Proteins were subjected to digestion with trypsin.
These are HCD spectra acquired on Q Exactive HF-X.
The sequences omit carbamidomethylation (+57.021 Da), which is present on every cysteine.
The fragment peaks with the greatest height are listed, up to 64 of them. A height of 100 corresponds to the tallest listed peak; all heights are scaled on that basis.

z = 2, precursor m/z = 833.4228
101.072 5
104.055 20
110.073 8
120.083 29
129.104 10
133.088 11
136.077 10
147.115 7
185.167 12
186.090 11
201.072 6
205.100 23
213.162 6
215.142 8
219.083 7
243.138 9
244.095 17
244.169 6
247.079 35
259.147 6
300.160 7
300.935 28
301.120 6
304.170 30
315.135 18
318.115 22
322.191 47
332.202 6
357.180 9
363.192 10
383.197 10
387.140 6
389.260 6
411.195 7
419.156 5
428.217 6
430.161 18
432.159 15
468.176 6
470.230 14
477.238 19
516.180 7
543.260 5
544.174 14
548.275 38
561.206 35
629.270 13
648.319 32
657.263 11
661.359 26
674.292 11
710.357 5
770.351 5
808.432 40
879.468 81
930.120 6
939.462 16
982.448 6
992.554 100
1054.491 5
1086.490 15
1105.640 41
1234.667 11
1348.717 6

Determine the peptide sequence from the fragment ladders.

Precursor m/z = 833.4228, charge = 2+, neutral mass = 1664.831 Da.

y ions, from the C-terminus, starting at water plus a proton (19.018):
y1 147.115: +128.097 = K
y3 363.192: +216.077 = a mass that would fit D + T, or E + S
y4 477.238: +114.046 = N
y5 548.275: +71.037 = A
y6 661.359: +113.084 = L/I
y7 808.432: +147.073 = F
y8 879.468: +71.036 = A
y9 992.554: +113.086 = L/I
y10 1105.640: +113.086 = L/I
y12 1348.717: +243.077 = a mass that would fit D + Q, or E + N
Subtract the last y ion from the whole peptide (MH+): 317.12 = a mass that would fit M + W

b series, read from the N-terminus, beginning at a proton (1.007):
b2 247.079: +246.072 = a mass that would fit D + M
b3 318.115: +71.036 = A
b4 432.159: +114.044 = N
b5 561.206: +129.047 = E
b6 674.292: +113.086 = L/I

These singly charged ions give only part of the sequence: <246.072>ANELLAFLAN<216.077>K. Read L as L or I.

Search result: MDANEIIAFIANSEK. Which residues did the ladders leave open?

246.072: MD, 246.067 by calculation
216.077: SE, 216.075 by calculation
Its calculated mass is 1664.808 Da, and the precursor gives 1664.831.

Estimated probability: 0.99
Matched peaks:
immonium M	104.055
immonium F	120.083
y1-H2O	129.104
y1	147.115
int AN	186.090
int EI-CO	215.142
a2	219.083
int EI	243.138
int NE	244.095
b2	247.079
int DAN	301.120
int ANE	315.135
b3	318.115
int IAF	332.202
int NEI	357.180
y3	363.192
int ANEI	428.217
int DANE	430.161
b4	432.159
y4	477.238
b5-NH3	544.174
y5	548.275
b5	561.206
b6-NH3	657.263
y6	661.359
b6	674.292
b7-NH3	770.351
y7	808.432
y8	879.468
y9	992.554
y10	1105.640
y12	1348.717